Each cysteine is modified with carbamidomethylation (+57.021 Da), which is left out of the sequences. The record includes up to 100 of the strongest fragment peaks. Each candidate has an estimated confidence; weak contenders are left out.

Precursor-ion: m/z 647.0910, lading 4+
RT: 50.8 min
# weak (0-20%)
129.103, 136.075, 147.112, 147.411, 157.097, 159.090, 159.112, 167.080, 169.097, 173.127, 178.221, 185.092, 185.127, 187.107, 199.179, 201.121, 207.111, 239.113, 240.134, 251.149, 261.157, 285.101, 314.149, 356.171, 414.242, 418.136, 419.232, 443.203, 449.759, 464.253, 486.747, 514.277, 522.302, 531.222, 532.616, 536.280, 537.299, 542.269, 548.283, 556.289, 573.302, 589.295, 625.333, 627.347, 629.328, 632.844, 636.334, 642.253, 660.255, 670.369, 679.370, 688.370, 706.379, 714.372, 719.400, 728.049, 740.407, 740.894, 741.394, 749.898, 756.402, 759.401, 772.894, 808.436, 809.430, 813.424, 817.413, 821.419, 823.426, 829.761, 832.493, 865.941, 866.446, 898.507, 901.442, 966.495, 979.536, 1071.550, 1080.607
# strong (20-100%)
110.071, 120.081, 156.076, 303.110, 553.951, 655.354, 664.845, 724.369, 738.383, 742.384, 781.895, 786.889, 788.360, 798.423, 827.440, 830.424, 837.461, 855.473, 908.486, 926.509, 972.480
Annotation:
- y1, 156.08
- y2, 303.11
- y3, 418.14
- y4, 531.22
- y6, 788.36
- y7, 901.44
- y8, 972.48
- y8²⁺, 486.75
- y9, 1071.55
- y9²⁺, 536.28
- y11²⁺, 636.33
- y12²⁺, 664.85
- y13²⁺, 738.38
- y14²⁺, 781.90
- y15²⁺, 830.42
- y15³⁺, 553.95
- y16²⁺, 865.94
- b2, 187.11
- b5, 542.27
- b6, 655.35
- b7, 742.38
- b8, 855.47
- b9, 926.51
- b12²⁺, 629.33
- y2-CH4SO, 239.11
- y2-H2O, 285.10
- y5-H2O, 642.25
- y12-CH4SO²⁺, 632.84
- y13-CH4SO²⁺, 706.38
- y14-CH4SO²⁺, 749.90
- y14-H2O²⁺, 772.89
- y15-H2O²⁺, 821.42
- b2-H2O, 169.10
- b7-H2O, 724.37
- b8-H2O, 837.46
- b8-H2O²⁺, 419.23
- b9-H2O, 908.49
- b16-H2O²⁺, 798.42
- a2, 159.11
- a5, 514.28
- a9, 898.51
- internal PS-CO, 157.10
- internal PS-H2O, 167.08
- internal LS-CO, 173.13
- internal PS, 185.09
- internal LA, 185.13
- internal LS, 201.12
- internal HL, 251.15
- internal FAH, 356.17
- internal SFAH, 443.20
- internal PSFGSL, 589.30
- immonium H, 110.07
- immonium F, 120.08
Suggested sequence: VSFAHLSLAPSFGSLVALKELDM[Oxidation]H
Certainty: 99%
Mass error: -0.4 ppm; Intensity explained: 73%; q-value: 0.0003; Peptide ends: one end was not made by the enzyme; Residues the ladder does not order: V1-S2, F3-H5, S14-L15, K19-E20

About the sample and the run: Synthetic tryptic peptide pools, 1 h LC gradient, Orbitrap Fusion Lumos, DDA with HCD, ion trap CID, ETD fragmentation methods. Sample details: run type: standard; material: synthetic tryptic peptide pool. Acquired with HCD fragmentation. Origin: chemical peptide synthesis.